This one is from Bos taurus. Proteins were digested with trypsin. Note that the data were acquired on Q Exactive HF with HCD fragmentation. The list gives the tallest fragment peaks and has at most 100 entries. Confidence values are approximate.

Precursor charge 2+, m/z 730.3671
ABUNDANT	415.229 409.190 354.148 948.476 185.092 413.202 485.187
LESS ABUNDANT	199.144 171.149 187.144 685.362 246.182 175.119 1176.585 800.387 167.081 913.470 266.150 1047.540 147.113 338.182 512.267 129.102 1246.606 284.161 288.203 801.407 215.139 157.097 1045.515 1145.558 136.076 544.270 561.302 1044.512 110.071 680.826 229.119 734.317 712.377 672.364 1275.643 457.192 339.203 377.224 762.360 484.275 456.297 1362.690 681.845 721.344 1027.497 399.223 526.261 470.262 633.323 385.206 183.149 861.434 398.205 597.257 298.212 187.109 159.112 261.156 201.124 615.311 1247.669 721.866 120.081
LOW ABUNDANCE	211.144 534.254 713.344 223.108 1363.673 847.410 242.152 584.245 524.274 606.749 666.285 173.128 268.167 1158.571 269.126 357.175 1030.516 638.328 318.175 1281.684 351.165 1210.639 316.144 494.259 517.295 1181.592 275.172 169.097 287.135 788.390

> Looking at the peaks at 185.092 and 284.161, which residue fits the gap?
Between the peaks lies a gap of 99.069, matching valine (V), for which the residue mass is 99.068.

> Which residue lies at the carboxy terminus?
Lysine (K)

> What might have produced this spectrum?
PSVEVFEKEPGNK, 90%

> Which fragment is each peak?
immonium F (120.081), y(1)-H2O+ (129.102), y(1)+ (147.113), a(2)+ (157.097), b(2)-H2O+ (167.081), b(2)+ (185.092), y(2)+ (261.156), b(3)-H2O+ (266.150), int(PGN) (269.126), b(3)+ (284.161), y(3)+ (318.175), a(4)+ (385.206), y(4)-NH3+ (398.205), b(4)+ (413.202), y(4)+ (415.229), a(5)+ (484.275), b(5)-H2O+ (494.259), b(5)+ (512.267), y(9)++ (524.274), y(5)-H2O+ (526.261), int(FEKE) (534.254), y(5)+ (544.270), y(11)++ (638.328), y(6)+ (672.364), y(12)++ (681.845), precursor-NH3++ (721.866), b(7)+ (788.390), y(7)+ (801.407), y(8)+ (948.476), b(9)-H2O+ (1027.497), y(9)-NH3+ (1030.516), b(9)+ (1045.515), y(9)+ (1047.540), y(10)-H2O+ (1158.571), y(10)+ (1176.585), b(11)-H2O+ (1181.592), y(11)+ (1275.643), y(12)+ (1362.690)